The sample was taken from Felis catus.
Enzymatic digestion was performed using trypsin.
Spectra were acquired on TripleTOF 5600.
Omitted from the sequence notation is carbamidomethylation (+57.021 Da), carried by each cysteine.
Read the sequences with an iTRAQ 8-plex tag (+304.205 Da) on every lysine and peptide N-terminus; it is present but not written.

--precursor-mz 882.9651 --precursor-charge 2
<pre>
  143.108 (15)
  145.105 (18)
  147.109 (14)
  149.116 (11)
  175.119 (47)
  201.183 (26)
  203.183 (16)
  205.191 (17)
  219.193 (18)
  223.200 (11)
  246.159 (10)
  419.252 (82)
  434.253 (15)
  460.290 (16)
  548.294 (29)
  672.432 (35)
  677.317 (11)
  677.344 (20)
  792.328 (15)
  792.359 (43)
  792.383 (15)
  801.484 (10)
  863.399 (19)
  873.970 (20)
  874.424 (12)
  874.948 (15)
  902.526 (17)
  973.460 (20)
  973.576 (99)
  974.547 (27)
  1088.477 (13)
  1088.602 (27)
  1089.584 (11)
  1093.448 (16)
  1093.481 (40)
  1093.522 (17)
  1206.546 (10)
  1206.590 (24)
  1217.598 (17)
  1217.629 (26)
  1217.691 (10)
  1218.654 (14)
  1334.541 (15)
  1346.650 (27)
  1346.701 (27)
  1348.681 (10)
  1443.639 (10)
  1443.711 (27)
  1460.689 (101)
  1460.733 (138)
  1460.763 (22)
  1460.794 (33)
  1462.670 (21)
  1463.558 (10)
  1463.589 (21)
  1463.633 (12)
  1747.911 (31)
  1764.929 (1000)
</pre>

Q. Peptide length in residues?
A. Number of residues: 13.

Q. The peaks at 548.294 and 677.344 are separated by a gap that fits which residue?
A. Peak-to-peak difference 129.050; matches glutamate (E), residue mass 129.043.

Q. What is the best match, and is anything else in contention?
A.
1. NEEDATELVTLAR 99%

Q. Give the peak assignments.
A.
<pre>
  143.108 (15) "n/a"
  145.105 (18) "n/a"
  147.109 (14) "n/a"
  149.116 (11) "n/a"
  175.119 (47) "y1"
  201.183 (26) "n/a"
  203.183 (16) "n/a"
  205.191 (17) "n/a"
  219.193 (18) "n/a"
  223.200 (11) "n/a"
  246.159 (10) "y2"
  419.252 (82) "b1"
  434.253 (15) "n/a"
  460.290 (16) "y4"
  548.294 (29) "b2"
  672.432 (35) "y6"
  677.317 (11) "n/a"
  677.344 (20) "b3"
  792.328 (15) "n/a"
  792.359 (43) "b4"
  792.383 (15) "n/a"
  801.484 (10) "y7"
  863.399 (19) "b5"
  873.970 (20) "precursor-H2O^2+"
  874.424 (12) "n/a"
  874.948 (15) "n/a"
  902.526 (17) "y8"
  973.460 (20) "n/a"
  973.576 (99) "y9"
  974.547 (27) "n/a"
  1088.477 (13) "n/a"
  1088.602 (27) "y10"
  1089.584 (11) "n/a"
  1093.448 (16) "n/a"
  1093.481 (40) "b7"
  1093.522 (17) "n/a"
  1206.546 (10) "n/a"
  1206.590 (24) "b8"
  1217.598 (17) "n/a"
  1217.629 (26) "y11"
  1217.691 (10) "n/a"
  1218.654 (14) "n/a"
  1334.541 (15) "n/a"
  1346.650 (27) "n/a"
  1346.701 (27) "y12"
  1348.681 (10) "n/a"
  1443.639 (10) "n/a"
  1443.711 (27) "n/a"
  1460.689 (101) "n/a"
  1460.733 (138) "n/a"
  1460.763 (22) "n/a"
  1460.794 (33) "n/a"
  1462.670 (21) "n/a"
  1463.558 (10) "n/a"
  1463.589 (21) "n/a"
  1463.633 (12) "n/a"
  1747.911 (31) "n/a"
  1764.929 (1000) "precursor"
</pre>

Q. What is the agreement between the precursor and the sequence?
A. Calculated m/z 882.9677 implies an error of -2.9 ppm.